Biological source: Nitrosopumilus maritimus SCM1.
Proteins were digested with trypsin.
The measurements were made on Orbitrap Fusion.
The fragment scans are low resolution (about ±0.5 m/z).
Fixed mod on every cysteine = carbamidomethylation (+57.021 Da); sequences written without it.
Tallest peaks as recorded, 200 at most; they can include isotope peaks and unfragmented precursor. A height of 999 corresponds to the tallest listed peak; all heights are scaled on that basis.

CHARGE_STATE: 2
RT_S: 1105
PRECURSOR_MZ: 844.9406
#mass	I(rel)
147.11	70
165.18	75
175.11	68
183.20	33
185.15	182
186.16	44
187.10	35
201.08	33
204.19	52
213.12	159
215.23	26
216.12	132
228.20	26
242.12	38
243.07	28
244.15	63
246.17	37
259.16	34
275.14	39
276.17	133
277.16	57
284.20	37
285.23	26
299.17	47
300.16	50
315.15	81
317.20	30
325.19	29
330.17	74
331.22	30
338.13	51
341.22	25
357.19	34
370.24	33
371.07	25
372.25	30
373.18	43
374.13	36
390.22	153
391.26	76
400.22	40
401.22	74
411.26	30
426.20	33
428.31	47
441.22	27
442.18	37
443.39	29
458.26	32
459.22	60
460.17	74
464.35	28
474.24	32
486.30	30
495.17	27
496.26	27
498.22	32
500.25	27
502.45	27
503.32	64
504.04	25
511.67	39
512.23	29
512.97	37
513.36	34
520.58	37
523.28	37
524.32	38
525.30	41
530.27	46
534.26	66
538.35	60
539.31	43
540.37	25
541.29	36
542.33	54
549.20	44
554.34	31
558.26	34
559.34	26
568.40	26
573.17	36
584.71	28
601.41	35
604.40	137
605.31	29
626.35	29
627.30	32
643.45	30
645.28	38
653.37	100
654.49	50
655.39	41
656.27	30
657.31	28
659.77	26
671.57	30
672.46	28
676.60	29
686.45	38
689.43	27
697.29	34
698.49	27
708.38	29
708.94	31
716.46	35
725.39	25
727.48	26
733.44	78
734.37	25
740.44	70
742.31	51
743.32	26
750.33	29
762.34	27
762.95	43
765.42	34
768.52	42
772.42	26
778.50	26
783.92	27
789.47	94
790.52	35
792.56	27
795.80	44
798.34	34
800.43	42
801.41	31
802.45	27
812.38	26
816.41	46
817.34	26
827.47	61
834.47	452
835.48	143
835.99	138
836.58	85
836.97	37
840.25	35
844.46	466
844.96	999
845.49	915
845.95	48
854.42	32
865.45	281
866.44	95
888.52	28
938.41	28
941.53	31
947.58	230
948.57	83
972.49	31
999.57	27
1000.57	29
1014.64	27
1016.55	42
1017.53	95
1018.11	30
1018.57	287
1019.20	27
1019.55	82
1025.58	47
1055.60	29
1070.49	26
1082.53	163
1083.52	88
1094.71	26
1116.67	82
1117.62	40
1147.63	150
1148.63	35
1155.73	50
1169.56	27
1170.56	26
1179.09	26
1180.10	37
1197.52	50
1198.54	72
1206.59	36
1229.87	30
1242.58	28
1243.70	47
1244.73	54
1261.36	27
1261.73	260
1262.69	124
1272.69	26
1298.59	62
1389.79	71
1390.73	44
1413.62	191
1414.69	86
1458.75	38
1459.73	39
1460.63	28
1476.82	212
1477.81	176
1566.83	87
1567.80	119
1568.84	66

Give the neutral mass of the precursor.
Applying (m/z − 1.00728) × 2 yields 1687.867 Da.

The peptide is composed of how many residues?
15 residues.

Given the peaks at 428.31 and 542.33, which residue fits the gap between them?
The gap amounts to 114.02; the matching residue is asparagine (N) at residue mass 114.04.

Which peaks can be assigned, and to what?
y1 +K = 147.11, y2 +E = 276.17, y3 +N = 390.22, y4 +I = 503.32, y5 +T = 604.40, y6 +E = 733.44, y7 +T = 834.47, y8 +I = 947.58, y9 +A = 1018.57, y10 +E = 1147.63, y11 +N = 1261.73, y12 +Q = 1389.79, y13 +S = 1476.82, b2 +IV = 213.12, b3 +S = 300.16, b4 +Q = 428.31, b5 +N = 542.33, b13 = 1413.62, y2-17 = 259.16, y3-18 = 372.25, y3-17 = 373.18, y4-17 = 486.30, y6-17 = 716.46, y7-18 = 816.41, y9-18 = 1000.57, y11-18 = 1243.70, y13-18 = 1458.75, y13-17 = 1459.73, b4-17 = 411.26, b5-18 = 524.32, b5-17 = 525.30, b6-18 = 653.37, b7-17 = 725.39, b11-17 = 1169.56, a2 = 185.15, a4 = 400.22, a6 = 643.45, a8 = 827.47, precursor-18^2 = 835.99, y5 13C = 605.31, y6 13C = 734.37, y7 13C = 835.48, y8 13C = 948.57, y10 13C = 1148.63, y11 13C = 1262.69, y12 13C = 1390.73, b13 13C = 1414.69, y13-17 13C = 1460.63, y13 13C = 1477.81

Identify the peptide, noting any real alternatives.
IVSQNEAITETINEK
Match probability: 0.99
Also possible: n/a

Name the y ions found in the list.
y1, y2, y3, y4, y5, y6, y7, y8, y9, y10, y11, y12 and y13.